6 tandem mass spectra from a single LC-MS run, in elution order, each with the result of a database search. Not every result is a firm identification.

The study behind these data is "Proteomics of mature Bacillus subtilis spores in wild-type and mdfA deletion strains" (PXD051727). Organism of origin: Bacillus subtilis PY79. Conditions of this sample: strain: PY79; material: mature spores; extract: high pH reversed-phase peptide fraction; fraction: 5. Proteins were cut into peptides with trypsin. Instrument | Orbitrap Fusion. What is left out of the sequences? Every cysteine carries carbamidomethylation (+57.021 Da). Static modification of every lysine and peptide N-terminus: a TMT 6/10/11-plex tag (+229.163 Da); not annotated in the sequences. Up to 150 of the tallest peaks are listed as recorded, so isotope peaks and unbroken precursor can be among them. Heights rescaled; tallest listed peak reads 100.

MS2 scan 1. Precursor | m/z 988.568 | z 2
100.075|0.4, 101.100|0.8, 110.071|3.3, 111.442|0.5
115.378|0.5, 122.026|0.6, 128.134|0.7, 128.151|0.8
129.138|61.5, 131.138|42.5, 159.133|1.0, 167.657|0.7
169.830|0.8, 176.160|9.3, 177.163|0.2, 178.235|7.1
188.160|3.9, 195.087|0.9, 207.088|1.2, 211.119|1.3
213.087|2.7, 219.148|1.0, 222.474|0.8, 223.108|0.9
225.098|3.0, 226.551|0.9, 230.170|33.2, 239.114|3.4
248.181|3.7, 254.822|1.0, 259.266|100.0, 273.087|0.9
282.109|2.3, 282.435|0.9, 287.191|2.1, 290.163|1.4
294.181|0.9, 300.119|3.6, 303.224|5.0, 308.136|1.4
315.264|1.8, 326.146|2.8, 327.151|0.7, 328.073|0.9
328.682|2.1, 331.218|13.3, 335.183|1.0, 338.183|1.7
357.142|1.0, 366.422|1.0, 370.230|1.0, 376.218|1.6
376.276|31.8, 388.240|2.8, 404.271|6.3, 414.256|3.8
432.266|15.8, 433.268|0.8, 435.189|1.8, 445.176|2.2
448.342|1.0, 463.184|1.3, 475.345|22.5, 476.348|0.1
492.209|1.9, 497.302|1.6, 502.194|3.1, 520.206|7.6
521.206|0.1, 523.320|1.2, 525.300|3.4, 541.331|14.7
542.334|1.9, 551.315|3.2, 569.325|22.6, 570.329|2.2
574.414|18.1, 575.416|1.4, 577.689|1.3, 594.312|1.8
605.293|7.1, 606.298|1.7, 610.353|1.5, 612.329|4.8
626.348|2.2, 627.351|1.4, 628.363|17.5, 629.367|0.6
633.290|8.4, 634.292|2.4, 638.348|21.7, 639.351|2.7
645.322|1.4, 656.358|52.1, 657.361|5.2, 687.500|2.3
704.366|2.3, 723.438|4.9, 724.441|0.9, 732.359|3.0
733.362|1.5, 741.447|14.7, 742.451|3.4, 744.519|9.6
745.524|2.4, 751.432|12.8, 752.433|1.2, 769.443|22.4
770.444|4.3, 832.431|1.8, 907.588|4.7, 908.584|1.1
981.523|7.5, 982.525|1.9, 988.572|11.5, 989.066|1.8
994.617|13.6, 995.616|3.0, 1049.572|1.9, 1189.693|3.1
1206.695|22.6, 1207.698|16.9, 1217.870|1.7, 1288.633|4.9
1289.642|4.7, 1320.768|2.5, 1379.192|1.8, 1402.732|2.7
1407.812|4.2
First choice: TTHSIPDSYGIVVK via the M+1 peak [very high, 99%]
PTMs: only the fixed ones; Bonds covered: 12 of 13
Assignments: 129.138 -> reporter; 656.358 -> b4; 131.138 -> reporter; 230.170 -> intact tag; 376.276 -> y1; 569.325 -> b3; 1206.695 -> y9; 475.345 -> y2; 769.443 -> b5; 638.348 -> b4-H2O; 574.414 -> y3; 628.363 -> a4; 1207.698 -> y9 isotope; 432.266 -> b2; 541.331 -> a3; 741.447 -> a5; 994.617 -> y7; 331.218 -> b1; 751.432 -> b5-H2O; 744.519 -> y5; 633.290 -> int(PDSYGI); 520.206 -> int(PDSYG); 981.523 -> b7; 404.271 -> a2; 657.361 -> b4 isotope; 303.224 -> a1; 1288.633 -> b10; 907.588 -> y6; 1289.642 -> b10 isotope; 770.444 -> b5 isotope; 414.256 -> b2-H2O; 300.119 -> int(PDS); 742.451 -> a5 isotope; 239.114 -> int(TH); 110.071 -> H immonium; 551.315 -> b3-H2O; 225.098 -> int(HS); 995.616 -> y7 isotope; 326.146 -> int(THS); 639.351 -> b4-H2O isotope; 213.087 -> int(PD); 634.292 -> int(PDSYGI) isotope; 745.524 -> y5 isotope; 687.500 -> y4; 282.109 -> int(PDS-H2O); 570.329 -> b3 isotope; 982.525 -> b7 isotope; 542.334 -> a3 isotope; 338.183 -> int(HSI); 575.416 -> y3 isotope; 308.136 -> int(THS-H2O); 463.184 -> int(PDSY); 211.119 -> int(TH-CO); 752.433 -> b5-H2O isotope; 207.088 -> int(HS-H2O); 908.584 -> y6 isotope; 433.268 -> b2 isotope; 128.134 -> reporter; 327.151 -> int(THS) isotope; 629.367 -> a4 isotope; 476.348 -> y2 isotope; 521.206 -> int(PDSYG) isotope

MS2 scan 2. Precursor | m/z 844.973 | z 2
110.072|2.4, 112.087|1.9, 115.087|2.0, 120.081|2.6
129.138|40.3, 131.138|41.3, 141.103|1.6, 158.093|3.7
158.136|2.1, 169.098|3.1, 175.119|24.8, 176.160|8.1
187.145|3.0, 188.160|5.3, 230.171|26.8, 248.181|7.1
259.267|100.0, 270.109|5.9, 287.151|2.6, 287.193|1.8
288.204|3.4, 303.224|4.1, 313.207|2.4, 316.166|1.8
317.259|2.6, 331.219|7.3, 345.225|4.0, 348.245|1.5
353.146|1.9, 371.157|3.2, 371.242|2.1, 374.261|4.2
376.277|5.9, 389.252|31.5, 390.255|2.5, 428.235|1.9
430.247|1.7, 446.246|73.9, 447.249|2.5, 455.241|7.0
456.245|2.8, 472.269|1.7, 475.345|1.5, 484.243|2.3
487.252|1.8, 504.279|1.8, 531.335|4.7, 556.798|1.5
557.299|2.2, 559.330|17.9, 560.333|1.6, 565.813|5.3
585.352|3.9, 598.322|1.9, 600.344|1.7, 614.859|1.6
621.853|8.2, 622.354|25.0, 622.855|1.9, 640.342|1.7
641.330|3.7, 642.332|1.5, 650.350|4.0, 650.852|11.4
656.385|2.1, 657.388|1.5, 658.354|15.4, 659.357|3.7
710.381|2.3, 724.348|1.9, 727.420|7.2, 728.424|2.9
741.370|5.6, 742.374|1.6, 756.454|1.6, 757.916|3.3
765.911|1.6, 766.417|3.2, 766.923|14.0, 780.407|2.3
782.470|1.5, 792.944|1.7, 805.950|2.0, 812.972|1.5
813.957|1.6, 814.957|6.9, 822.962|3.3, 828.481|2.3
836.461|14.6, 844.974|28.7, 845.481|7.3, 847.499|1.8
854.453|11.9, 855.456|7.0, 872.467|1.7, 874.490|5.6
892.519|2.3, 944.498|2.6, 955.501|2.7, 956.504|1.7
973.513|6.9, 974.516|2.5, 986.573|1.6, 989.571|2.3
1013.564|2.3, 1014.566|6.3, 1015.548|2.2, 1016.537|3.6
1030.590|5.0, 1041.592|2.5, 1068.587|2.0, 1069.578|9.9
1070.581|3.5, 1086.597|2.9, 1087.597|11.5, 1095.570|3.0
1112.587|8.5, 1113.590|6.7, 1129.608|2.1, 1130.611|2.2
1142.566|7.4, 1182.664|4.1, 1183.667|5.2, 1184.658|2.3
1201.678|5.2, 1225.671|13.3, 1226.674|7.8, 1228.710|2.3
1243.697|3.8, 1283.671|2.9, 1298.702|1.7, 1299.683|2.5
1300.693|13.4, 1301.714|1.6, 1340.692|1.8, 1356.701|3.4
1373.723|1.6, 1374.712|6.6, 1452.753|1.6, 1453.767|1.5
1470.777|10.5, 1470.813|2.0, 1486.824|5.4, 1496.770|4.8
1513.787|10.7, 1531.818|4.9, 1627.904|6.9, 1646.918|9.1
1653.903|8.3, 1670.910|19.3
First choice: TDLPAFRPGDTLR via the M+1 peak [very high, 99%]
PTMs: only the fixed ones; Bonds covered: 11 of 12
Assignments: 446.246 -> b2; 131.138 -> reporter; 129.138 -> reporter; 389.252 -> y3; 230.171 -> intact tag; 622.354 -> y11++ isotope; 175.119 -> y1; 559.330 -> b3; 658.354 -> y6; 1300.693 -> b10 isotope; 1225.671 -> y11-NH3; 650.852 -> b10++ isotope; 1112.587 -> y10-NH3; 621.853 -> y11++; 1226.674 -> y11-NH3 isotope; 331.219 -> b1; 727.420 -> b5; 1113.590 -> y10-NH3 isotope; 1014.566 -> b7-NH3 isotope; 270.109 -> int(PGD); 874.490 -> b6; 1030.590 -> b7; 531.335 -> a3; 303.224 -> a1; 650.350 -> b10++; 641.330 -> y6-NH3; 158.093 -> y1-NH3; 659.357 -> y6 isotope; 288.204 -> y2; 371.157 -> int(PGDT); 728.424 -> b5 isotope; 944.498 -> y8-NH3; 120.081 -> F immonium; 1299.683 -> b10; 447.249 -> b2 isotope; 390.255 -> y3 isotope; 484.243 -> int(PGDTL); 1013.564 -> b7-NH3; 557.299 -> y10-NH3++ isotope; 1130.611 -> y10 isotope; 1129.608 -> y10; 656.385 -> b4; 371.242 -> y3-H2O; 428.235 -> b2-H2O; 622.855 -> y11++ 2nd isotope; 112.087 -> R-NH3 immonium; 316.166 -> int(PAF); 1340.692 -> y12-NH3; 487.252 -> y4-NH3; 504.279 -> y4; 640.342 -> y6-H2O; 472.269 -> int(PAFR); 560.333 -> b3 isotope; 657.388 -> b4 isotope; 642.332 -> y6-NH3 isotope; 556.798 -> y10-NH3++

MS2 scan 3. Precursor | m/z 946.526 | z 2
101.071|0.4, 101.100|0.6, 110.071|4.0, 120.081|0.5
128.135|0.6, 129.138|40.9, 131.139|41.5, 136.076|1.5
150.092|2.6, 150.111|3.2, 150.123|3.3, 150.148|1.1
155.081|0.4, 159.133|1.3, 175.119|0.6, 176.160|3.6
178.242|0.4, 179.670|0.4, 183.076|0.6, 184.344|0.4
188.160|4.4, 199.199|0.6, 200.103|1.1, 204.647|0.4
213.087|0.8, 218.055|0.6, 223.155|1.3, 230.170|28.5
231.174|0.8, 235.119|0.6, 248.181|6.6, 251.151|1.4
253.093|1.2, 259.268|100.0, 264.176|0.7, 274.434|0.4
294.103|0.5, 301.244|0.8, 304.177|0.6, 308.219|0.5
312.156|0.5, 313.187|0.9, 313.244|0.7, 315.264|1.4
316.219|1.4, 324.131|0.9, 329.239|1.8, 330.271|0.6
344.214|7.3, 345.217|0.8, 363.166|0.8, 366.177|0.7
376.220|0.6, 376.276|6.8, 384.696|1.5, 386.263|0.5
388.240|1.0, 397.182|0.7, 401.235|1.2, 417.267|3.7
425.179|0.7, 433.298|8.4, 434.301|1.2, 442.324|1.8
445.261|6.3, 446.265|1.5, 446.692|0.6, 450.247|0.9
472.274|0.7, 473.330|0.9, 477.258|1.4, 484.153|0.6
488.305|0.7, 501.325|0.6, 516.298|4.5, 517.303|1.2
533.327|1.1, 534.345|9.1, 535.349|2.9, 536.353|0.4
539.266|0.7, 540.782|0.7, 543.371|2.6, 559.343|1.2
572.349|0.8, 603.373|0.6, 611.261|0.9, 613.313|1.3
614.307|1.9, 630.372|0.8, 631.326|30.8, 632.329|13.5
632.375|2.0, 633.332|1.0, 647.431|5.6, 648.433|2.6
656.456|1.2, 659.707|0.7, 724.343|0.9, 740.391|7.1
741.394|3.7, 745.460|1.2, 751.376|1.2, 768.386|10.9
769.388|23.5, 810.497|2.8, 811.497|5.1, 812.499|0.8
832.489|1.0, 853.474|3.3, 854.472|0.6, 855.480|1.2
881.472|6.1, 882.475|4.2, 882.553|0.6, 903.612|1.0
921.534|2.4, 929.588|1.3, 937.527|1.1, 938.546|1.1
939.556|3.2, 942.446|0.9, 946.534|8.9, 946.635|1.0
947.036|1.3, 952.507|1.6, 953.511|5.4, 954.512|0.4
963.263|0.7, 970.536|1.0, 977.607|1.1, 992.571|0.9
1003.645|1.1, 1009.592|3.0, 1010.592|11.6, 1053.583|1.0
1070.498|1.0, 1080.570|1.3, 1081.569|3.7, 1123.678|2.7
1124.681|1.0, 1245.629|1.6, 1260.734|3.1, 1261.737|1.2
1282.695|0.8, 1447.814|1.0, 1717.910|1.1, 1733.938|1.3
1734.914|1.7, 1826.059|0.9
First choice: NTADHIAQYLTGK via the M+2 peak [very high, 99%]
PTMs: only the fixed ones; Bonds covered: 12 of 12
Assignments: 131.139 -> reporter; 129.138 -> reporter; 631.326 -> b4; 230.170 -> intact tag; 769.388 -> b5 isotope; 632.329 -> b4 isotope; 1010.592 -> y7 isotope; 768.386 -> b5; 534.345 -> y3; 433.298 -> y2; 344.214 -> b1; 740.391 -> a5; 376.276 -> y1; 445.261 -> b2; 881.472 -> b6; 647.431 -> y4; 953.511 -> b7 isotope; 811.497 -> y5 isotope; 516.298 -> b3; 882.475 -> b6 isotope; 110.071 -> H immonium; 417.267 -> a2; 1081.569 -> b8 isotope; 741.394 -> a5 isotope; 853.474 -> a6; 939.556 -> y6 isotope; 1009.592 -> y7; 535.349 -> y3 isotope; 810.497 -> y5; 648.433 -> y4 isotope; 921.534 -> y6-NH3; 952.507 -> b7; 446.265 -> b2 isotope; 136.076 -> Y immonium; 316.219 -> a1; 613.313 -> b4-H2O; 1080.570 -> b8; 517.303 -> b3 isotope; 434.301 -> y2 isotope; 855.480 -> a6 2nd isotope; 938.546 -> y6; 633.332 -> b4 2nd isotope; 992.571 -> y7-NH3; 324.131 -> int(ADH); 450.247 -> int(HIAQ); 313.187 -> int(IAQ); 363.166 -> int(AQY); 630.372 -> y9++; 345.217 -> b1 isotope; 231.174 -> intact tag isotope; 812.499 -> y5 2nd isotope; 488.305 -> a3; 540.782 -> b8++; 366.177 -> int(DHI); 425.179 -> int(TADH); 128.135 -> reporter; 854.472 -> a6 isotope; 536.353 -> y3 2nd isotope; 954.512 -> b7 2nd isotope; 101.071 -> Q immonium

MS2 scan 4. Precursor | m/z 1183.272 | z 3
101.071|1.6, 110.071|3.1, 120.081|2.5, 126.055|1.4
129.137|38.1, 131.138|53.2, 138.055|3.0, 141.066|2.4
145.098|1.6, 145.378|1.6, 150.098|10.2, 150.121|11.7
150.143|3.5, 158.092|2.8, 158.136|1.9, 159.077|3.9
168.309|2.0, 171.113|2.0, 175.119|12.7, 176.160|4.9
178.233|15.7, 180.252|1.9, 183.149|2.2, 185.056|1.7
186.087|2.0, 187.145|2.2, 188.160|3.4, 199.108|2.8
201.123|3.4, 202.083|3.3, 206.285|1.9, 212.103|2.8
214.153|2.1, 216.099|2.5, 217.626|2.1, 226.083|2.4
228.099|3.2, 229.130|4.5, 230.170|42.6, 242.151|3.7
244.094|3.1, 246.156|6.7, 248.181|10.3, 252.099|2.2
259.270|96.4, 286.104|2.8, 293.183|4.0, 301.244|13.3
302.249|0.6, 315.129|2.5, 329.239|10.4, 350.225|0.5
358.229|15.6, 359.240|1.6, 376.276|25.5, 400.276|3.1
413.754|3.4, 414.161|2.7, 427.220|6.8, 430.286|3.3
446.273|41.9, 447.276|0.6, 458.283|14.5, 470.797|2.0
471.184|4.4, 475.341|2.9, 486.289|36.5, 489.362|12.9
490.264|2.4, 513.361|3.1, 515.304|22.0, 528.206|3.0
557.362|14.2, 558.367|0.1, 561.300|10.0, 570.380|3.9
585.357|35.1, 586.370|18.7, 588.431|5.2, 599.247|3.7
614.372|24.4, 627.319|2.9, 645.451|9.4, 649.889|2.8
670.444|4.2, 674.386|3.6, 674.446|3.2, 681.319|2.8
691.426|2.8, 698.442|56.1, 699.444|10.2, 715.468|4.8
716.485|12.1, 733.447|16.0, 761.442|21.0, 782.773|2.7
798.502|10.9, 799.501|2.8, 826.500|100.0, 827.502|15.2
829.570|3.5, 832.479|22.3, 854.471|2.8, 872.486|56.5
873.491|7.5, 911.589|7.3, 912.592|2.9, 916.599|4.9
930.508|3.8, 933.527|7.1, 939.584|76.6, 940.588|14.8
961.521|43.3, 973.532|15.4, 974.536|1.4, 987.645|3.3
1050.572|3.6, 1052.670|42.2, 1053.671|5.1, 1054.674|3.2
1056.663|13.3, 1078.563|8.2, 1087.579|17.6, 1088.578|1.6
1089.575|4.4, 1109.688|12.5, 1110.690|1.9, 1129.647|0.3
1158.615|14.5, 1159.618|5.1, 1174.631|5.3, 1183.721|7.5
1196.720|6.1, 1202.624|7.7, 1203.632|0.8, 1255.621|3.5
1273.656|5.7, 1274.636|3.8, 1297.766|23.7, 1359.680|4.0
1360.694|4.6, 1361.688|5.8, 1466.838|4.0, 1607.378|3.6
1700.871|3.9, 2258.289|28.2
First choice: QQVLQLLGSNETGSSAAGTNSN[+0.9840]ANTPTLDSLAR via the M+2 peak [low, 45%]; QQVLQLLGSNETGSSAAGTNSNANTPTLDSLAR via the M+3 peak [very low, 20%]; QQVLQLLGSNETGSSAAGTN[+0.9840]SNANTPTLDSLAR via the M+2 peak [very low, 15%]; QQVLQLLGSN[+0.9840]ETGSSAAGTNSNANTPTLDSLAR via the M+2 peak [very low, 10%]
Deamidation and a 13C precursor both add about 1 Da.
Assignments (first sequence): 826.500 -> b5; 939.584 -> b6; 872.486 -> y8; 698.442 -> b4; 131.138 -> reporter; 230.170 -> intact tag; 1052.670 -> b7; 446.273 -> y4; 129.137 -> reporter; 486.289 -> b2; 585.357 -> b3; 1087.579 -> y10; 358.229 -> b1; 973.532 -> y9; 827.502 -> b5 isotope; 940.588 -> b6 isotope; 1158.615 -> y11; 557.362 -> a3; 175.119 -> y1; 1109.688 -> b8; 798.502 -> a5; 699.444 -> b4 isotope; 561.300 -> y5; 873.491 -> y8 isotope; 911.589 -> a6; 427.220 -> int(PTLD); 246.156 -> y2; 1196.720 -> b9; 1053.671 -> b7 isotope; 1159.618 -> y11 isotope; 229.130 -> y2-NH3; 1089.575 -> y10 2nd isotope; 670.444 -> a4; 159.077 -> int(TG); 242.151 -> int(LQ); 674.386 -> y6; 1255.621 -> y12-H2O; 201.123 -> int(SL); 202.083 -> int(SN); 1054.674 -> b7 2nd isotope; 244.094 -> int(NE); 912.592 -> a6 isotope; 854.471 -> y8-H2O; 199.108 -> int(TP); 158.092 -> y1-NH3; 799.501 -> a5 isotope; 216.099 -> int(TN); 141.066 -> int(TG-H2O); 226.083 -> int(NE-H2O); 186.087 -> int(AN); 171.113 -> int(LG); 1110.690 -> b8 isotope; 359.240 -> y3; 101.071 -> Q immonium; 1088.578 -> y10 isotope; 974.536 -> y9 isotope; 447.276 -> y4 isotope; 558.367 -> a3 isotope

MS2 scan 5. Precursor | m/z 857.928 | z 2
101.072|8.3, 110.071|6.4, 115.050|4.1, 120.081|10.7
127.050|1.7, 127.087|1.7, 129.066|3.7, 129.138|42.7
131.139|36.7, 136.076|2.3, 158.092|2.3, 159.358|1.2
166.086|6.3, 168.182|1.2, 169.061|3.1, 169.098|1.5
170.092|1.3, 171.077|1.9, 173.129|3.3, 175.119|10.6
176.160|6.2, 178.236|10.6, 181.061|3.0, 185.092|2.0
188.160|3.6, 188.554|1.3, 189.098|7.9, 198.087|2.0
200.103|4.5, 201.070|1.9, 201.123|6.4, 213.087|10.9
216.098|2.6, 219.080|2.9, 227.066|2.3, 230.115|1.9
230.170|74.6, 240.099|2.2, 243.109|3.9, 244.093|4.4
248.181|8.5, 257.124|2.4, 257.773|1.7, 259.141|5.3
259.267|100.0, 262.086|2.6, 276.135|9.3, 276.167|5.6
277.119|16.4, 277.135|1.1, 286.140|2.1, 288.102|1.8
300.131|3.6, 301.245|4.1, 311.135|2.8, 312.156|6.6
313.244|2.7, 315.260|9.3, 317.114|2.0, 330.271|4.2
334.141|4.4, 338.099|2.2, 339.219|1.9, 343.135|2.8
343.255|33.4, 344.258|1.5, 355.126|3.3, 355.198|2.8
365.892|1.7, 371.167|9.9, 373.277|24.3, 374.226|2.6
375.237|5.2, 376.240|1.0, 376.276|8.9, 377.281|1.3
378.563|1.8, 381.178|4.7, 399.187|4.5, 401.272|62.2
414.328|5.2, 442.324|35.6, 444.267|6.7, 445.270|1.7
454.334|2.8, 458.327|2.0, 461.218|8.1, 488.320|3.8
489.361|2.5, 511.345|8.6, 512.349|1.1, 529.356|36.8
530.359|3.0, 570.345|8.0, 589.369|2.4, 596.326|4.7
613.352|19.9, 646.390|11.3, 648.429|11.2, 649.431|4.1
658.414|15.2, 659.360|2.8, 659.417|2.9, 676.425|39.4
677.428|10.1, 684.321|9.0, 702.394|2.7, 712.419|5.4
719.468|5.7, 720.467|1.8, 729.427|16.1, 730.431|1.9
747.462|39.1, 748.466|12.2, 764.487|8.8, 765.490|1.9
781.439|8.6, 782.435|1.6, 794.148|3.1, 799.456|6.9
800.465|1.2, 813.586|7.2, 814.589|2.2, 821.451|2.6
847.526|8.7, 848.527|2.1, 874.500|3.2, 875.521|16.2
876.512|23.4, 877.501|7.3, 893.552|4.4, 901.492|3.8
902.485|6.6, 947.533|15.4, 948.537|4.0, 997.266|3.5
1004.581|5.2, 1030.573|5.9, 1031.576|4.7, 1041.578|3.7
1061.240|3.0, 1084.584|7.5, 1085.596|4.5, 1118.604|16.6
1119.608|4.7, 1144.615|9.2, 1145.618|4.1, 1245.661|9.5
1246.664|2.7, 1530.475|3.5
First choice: LVSFAEQNMGGGQF via the M+1 peak [very high, 99%]
PTMs: only the fixed ones; Bonds covered: 8 of 13
Assignments: 230.170 -> intact tag; 129.138 -> reporter; 676.425 -> b4; 747.462 -> b5; 529.356 -> b3; 131.139 -> reporter; 442.324 -> b2; 343.255 -> b1; 876.512 -> b6; 1118.604 -> b8; 277.119 -> y2-NH3; 658.414 -> b4-H2O; 748.466 -> b5 isotope; 648.429 -> a4; 120.081 -> F immonium; 677.428 -> b4 isotope; 315.260 -> a1; 276.135 -> y2-H2O; 511.345 -> b3-H2O; 101.072 -> Q immonium; 166.086 -> y1; 719.468 -> a5; 414.328 -> a2; 1119.608 -> b8 isotope; 334.141 -> y3-NH3; 649.431 -> a4 isotope; 243.109 -> int(GGQ); 300.131 -> int(GGGQ); 530.359 -> b3 isotope; 659.417 -> b4-H2O isotope; 720.467 -> a5 isotope; 344.258 -> b1 isotope; 512.349 -> b3-H2O isotope

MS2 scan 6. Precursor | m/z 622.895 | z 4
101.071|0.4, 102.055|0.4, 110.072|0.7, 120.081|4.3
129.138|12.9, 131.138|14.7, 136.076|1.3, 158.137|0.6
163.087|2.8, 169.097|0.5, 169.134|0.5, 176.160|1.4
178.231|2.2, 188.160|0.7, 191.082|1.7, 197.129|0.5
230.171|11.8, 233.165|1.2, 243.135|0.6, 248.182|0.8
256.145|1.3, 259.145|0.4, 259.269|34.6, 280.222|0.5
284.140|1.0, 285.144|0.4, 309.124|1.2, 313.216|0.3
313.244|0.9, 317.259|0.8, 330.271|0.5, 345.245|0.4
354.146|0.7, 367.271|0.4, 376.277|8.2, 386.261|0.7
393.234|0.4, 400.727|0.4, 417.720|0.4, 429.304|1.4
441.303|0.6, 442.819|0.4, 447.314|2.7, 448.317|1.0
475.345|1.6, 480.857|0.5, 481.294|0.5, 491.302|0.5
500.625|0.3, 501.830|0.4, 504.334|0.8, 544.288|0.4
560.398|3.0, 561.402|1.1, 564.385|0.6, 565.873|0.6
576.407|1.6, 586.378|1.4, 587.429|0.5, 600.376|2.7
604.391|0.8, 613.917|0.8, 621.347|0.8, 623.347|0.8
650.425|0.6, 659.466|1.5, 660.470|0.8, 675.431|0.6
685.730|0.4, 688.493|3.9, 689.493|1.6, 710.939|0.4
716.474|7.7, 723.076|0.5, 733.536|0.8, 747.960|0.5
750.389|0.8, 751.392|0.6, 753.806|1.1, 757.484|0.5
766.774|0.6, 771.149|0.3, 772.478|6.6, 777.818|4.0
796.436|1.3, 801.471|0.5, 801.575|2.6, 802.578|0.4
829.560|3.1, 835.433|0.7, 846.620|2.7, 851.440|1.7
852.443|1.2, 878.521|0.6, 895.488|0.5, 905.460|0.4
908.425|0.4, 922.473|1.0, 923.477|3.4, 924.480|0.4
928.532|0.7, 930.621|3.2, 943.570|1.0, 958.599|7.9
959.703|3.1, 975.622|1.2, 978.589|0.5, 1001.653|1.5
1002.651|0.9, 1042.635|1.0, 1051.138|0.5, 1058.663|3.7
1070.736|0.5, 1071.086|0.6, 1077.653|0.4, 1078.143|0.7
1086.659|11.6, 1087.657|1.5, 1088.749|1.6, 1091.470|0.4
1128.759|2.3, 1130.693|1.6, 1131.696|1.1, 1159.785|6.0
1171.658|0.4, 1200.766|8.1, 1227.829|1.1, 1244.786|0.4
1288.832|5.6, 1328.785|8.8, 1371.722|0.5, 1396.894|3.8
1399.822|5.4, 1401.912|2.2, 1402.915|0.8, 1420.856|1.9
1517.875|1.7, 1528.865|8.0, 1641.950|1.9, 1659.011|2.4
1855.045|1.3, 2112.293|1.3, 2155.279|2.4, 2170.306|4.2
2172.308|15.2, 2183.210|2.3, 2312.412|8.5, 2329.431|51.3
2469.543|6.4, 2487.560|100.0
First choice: KEIEQLEAEILKK via the M+1 peak [very high, 99%]
PTMs: only the fixed ones; Bonds covered: 12 of 12
Assignments: 2487.560 -> prec; 131.138 -> reporter; 129.138 -> reporter; 230.171 -> intact tag; 1086.659 -> b5; 1328.785 -> b7; 376.277 -> y1; 1528.865 -> b9; 958.599 -> b4; 716.474 -> b2; 1159.785 -> y6; 1288.832 -> y7; 1399.822 -> b8; 1058.663 -> a5; 829.560 -> b3; 959.703 -> y4; 846.620 -> y3; 600.376 -> b6++; 1659.011 -> y10; 1401.912 -> y8; 1641.950 -> b10; 1088.749 -> y5; 1087.657 -> b5 isotope; 2112.293 -> b12; 733.536 -> y2; 1402.915 -> y8 isotope; 1070.736 -> y5-H2O; 587.429 -> b1; 367.271 -> y2++; 102.055 -> E immonium; 101.071 -> Q immonium